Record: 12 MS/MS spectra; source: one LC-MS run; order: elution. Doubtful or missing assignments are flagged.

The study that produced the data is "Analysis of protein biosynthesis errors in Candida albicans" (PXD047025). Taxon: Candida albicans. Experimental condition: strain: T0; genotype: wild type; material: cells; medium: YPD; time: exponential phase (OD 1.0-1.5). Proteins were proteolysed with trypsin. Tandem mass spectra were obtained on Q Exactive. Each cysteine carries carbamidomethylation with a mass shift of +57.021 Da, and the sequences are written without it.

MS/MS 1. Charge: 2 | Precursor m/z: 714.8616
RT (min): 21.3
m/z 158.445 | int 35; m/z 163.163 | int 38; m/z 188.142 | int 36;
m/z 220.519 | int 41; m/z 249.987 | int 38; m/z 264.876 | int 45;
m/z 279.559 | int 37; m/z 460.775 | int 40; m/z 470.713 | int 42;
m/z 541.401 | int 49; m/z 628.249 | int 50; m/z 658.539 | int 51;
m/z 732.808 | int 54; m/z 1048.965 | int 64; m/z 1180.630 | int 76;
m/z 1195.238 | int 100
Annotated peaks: -
Proposed sequence: no reliable match

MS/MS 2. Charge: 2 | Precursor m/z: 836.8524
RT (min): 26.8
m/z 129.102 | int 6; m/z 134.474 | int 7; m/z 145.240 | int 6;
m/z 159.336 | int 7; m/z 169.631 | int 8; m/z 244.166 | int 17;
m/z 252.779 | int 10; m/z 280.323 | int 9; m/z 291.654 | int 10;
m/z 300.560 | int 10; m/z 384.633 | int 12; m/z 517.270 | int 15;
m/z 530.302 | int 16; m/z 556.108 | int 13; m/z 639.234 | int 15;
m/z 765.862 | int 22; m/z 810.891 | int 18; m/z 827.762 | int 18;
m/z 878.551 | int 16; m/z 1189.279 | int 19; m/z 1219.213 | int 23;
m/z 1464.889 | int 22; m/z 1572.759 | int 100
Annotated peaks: -
Proposed sequence: unknown

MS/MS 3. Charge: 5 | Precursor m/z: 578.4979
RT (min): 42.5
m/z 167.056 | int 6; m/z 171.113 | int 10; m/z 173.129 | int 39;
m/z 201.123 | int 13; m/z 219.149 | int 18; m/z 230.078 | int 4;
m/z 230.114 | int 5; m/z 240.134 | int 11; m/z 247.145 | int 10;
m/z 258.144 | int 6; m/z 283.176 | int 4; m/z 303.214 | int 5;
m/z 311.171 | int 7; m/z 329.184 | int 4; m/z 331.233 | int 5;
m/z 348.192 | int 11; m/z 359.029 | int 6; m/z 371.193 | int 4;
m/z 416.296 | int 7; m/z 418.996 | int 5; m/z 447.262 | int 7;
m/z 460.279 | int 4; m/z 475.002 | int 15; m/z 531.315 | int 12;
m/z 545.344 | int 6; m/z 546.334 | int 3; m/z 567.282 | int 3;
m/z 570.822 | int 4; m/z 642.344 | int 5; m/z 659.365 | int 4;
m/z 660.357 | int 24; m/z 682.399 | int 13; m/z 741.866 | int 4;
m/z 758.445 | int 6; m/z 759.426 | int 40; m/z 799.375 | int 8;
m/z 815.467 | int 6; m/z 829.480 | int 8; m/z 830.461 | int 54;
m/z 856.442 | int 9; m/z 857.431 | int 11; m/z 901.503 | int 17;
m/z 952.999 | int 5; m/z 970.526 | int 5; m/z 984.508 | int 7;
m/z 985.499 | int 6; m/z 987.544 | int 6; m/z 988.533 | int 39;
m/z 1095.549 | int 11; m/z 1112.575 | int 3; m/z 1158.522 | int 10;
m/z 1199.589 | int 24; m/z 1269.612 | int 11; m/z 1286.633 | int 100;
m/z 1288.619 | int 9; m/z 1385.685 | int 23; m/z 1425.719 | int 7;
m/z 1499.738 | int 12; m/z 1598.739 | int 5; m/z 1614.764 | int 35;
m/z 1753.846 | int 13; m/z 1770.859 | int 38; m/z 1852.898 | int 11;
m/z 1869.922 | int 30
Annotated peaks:
| m/z | ion |
|---|---|
| 416.296 | y3 |
| 545.344 | y4 |
| 759.426 | y6 |
| 830.461 | y7 |
| 1286.633 | b12 |
Proposed sequence: ANNVFNQVNGEVKTDNKWADVEKIR
Chance of being right: 45%
Another precursor seems to contribute: GLSAAVQAEALK (2+, m/z 579.33): b2 171.113, b3 258.144, y3 331.233, y5 531.315, y6 659.365, y8 829.480, y10 987.544

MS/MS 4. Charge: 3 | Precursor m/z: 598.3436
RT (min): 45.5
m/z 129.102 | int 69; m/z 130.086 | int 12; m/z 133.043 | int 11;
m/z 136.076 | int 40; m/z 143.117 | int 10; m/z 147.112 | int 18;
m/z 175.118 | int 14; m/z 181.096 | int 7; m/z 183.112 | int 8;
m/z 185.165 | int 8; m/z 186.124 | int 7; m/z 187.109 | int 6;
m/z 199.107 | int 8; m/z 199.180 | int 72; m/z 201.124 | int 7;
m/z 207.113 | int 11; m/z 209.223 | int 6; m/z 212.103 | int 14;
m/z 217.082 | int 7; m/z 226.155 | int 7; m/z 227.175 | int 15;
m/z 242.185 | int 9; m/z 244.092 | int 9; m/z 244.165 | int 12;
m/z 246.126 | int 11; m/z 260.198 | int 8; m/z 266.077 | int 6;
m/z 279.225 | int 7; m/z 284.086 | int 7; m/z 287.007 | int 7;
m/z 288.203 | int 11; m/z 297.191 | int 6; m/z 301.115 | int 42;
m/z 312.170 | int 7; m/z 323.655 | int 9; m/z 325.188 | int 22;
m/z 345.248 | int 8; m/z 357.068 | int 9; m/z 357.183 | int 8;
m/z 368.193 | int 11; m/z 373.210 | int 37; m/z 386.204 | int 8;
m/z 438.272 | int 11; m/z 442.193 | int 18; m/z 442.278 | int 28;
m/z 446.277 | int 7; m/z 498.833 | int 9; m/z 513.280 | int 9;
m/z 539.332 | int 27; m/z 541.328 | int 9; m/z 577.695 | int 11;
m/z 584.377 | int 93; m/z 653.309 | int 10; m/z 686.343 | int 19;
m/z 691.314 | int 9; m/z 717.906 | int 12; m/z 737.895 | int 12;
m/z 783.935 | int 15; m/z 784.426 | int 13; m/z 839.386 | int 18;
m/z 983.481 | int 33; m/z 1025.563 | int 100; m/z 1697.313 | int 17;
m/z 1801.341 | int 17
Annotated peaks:
| m/z | ion |
|---|---|
| 129.102 | y1-H2O |
| 130.086 | y1-NH3 |
| 147.112 | y1 |
| 199.180 | a2 |
| 227.175 | b2 |
| 242.185 | y2-H2O |
| 244.092 | internal-GAD |
| 244.165 | y4²⁺ |
| 260.198 | y2 |
| 301.115 | internal-DQG |
| 325.188 | internal-PNL |
| 438.272 | internal-PNLI |
| 442.193 | internal-PTGAD |
| 513.280 | y10²⁺ |
| 584.377 | y5 |
| 717.906 | y14-NH3²⁺ |
| 783.935 | y15²⁺ |
| 1025.563 | y10 |
Proposed sequence: LLDQGLKPTGADPNLIK
Chance of being right: 90%
PTMs: none
Mass error: -0.3 ppm
Species: Candida albicans

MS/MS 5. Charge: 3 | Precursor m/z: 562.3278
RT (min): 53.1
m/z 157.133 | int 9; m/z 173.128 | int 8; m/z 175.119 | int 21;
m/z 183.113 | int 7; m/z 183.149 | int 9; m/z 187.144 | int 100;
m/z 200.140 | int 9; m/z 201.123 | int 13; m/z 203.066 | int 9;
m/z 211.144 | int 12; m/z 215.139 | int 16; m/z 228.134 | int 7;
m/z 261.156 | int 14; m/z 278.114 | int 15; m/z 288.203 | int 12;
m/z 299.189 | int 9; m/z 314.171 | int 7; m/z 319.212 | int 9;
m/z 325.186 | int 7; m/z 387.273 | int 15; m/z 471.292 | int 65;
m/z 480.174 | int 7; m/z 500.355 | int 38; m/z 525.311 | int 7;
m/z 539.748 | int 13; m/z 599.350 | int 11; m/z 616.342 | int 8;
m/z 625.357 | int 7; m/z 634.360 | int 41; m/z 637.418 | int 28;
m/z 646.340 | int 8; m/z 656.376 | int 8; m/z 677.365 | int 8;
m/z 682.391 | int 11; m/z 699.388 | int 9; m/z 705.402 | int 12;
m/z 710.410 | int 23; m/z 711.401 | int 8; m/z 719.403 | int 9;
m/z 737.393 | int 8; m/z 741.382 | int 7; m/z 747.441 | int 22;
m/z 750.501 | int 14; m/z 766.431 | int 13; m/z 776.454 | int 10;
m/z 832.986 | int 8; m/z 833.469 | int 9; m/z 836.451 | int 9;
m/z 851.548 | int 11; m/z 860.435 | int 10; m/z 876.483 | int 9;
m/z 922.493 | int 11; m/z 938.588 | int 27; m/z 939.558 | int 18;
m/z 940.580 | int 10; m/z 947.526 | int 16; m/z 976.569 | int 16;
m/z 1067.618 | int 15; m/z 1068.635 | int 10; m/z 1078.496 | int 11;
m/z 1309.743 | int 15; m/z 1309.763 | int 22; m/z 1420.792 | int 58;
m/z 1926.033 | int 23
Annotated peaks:
| m/z | ion |
|---|---|
| 261.156 | y2 |
| 471.292 | y4 |
| 625.357 | b6 |
| 634.360 | y5 |
| 656.376 | b12²⁺ |
| 747.441 | y6 |
| 876.483 | y7 |
| 947.526 | y8 |
Proposed sequence: ASKQPLLAEIYPLNK
Chance of being right: 95%
PTMs: none
Mass error: +3.3 ppm
Species: Candida albicans

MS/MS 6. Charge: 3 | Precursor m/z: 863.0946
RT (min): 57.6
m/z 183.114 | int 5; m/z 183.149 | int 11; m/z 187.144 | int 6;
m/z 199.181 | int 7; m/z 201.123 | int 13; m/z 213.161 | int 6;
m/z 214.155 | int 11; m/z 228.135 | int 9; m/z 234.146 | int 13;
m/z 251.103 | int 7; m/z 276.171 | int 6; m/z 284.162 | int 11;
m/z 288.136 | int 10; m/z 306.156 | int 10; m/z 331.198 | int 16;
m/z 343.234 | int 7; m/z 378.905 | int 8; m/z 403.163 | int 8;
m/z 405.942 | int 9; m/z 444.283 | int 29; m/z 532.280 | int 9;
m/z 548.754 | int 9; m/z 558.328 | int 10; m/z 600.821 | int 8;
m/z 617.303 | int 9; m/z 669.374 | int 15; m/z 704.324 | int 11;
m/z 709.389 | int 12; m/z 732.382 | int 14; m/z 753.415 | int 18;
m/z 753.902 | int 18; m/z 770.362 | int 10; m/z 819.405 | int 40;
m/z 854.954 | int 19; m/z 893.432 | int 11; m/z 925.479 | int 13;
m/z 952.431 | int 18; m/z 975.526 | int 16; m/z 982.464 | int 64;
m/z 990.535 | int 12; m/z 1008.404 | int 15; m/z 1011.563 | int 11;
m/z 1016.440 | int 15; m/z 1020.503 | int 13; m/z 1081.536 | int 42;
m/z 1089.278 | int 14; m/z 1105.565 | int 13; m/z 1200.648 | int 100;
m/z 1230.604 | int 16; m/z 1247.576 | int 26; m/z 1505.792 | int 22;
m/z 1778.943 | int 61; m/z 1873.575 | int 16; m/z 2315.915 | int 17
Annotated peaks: -
Proposed sequence: unknown

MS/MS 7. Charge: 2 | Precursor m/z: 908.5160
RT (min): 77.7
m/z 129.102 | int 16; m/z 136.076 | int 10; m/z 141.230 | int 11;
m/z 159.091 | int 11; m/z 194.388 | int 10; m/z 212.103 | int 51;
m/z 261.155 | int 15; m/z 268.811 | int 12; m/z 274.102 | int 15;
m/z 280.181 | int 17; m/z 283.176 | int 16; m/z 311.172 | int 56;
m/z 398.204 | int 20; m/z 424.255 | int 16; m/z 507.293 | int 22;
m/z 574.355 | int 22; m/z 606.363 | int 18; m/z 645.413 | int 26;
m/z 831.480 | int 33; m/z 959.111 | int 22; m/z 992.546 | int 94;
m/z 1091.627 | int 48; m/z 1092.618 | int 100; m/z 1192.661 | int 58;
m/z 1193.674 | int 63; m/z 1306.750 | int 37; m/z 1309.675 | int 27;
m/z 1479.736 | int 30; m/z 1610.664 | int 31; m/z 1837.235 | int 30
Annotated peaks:
| m/z | ion |
|---|---|
| 129.102 | y1-H2O |
| 261.155 | y2 |
| 311.172 | internal-PNV |
| 398.204 | internal-SPNV |
| 424.255 | internal-PNVL |
| 574.355 | y5 |
| 606.363 | b6-H2O |
| 992.546 | y9 |
| 1091.627 | y10 |
| 1192.661 | y11 |
| 1193.674 | y11 13C |
Proposed sequence: ISPNVLTVSSPFSILNK
Chance of being right: 90%
PTMs: none
Mass error: +1.8 ppm
Species: Candida albicans

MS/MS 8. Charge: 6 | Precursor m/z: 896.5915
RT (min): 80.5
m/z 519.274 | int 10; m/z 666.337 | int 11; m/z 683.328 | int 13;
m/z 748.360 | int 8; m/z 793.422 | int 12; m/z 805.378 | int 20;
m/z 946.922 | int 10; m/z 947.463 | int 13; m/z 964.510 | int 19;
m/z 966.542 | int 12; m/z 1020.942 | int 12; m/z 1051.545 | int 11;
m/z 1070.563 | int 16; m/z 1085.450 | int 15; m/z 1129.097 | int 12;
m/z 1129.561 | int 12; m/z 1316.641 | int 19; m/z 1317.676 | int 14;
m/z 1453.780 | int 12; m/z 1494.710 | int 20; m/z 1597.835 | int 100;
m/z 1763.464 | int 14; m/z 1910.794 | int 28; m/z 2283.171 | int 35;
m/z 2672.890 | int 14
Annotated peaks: -
Proposed sequence: unidentified

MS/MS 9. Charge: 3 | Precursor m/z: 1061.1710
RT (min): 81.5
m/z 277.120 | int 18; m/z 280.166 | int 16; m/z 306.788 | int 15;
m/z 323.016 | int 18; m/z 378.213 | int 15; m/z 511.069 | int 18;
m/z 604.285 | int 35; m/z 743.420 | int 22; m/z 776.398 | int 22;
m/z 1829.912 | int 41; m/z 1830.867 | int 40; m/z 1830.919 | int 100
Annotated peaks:
| m/z | ion |
|---|---|
| 277.120 | b2 |
| 604.285 | y5 |
| 1829.912 | y16 |
Proposed sequence: EFFNVAEETGEVPEEIKSDLSNLPNMSR
Chance of being right: 60%

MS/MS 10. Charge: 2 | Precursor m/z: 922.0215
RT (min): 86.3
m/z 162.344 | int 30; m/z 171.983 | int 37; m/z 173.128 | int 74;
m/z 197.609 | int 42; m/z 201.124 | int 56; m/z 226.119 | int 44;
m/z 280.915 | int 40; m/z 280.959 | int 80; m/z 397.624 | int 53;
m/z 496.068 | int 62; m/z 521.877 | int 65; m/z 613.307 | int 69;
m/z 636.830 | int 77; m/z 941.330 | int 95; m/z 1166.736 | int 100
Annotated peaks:
| m/z | ion |
|---|---|
| 173.128 | a2 |
| 201.124 | b2 |
| 1166.736 | y9 |
Proposed sequence: LSTIM(+15.99)DTIRKSRLHR
Chance of being right: 50%

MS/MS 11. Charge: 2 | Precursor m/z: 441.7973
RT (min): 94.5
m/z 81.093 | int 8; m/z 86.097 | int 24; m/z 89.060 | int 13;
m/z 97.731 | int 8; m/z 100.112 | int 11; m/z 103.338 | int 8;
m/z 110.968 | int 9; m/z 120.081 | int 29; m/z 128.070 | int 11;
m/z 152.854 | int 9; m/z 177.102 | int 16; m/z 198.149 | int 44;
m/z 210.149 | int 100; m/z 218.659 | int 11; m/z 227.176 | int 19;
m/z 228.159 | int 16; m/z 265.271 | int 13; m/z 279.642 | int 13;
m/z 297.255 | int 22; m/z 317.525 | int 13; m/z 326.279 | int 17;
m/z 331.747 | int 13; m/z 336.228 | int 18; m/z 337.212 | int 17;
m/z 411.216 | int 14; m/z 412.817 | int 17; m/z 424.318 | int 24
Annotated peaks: -
Proposed sequence: unassigned

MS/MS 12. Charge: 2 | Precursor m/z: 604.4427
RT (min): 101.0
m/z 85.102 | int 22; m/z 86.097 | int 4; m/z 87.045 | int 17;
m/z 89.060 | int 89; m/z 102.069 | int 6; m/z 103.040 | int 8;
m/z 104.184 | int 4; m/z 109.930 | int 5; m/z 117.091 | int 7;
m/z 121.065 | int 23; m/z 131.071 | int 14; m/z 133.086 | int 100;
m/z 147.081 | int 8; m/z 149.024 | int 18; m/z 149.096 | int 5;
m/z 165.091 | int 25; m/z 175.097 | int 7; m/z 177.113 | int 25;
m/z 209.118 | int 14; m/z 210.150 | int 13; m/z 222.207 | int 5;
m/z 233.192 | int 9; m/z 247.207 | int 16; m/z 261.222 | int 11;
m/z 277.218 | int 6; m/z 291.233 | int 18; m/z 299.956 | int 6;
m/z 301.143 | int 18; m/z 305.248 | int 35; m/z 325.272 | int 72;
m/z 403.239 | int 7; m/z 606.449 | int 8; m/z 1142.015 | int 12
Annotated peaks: -
Proposed sequence: unidentified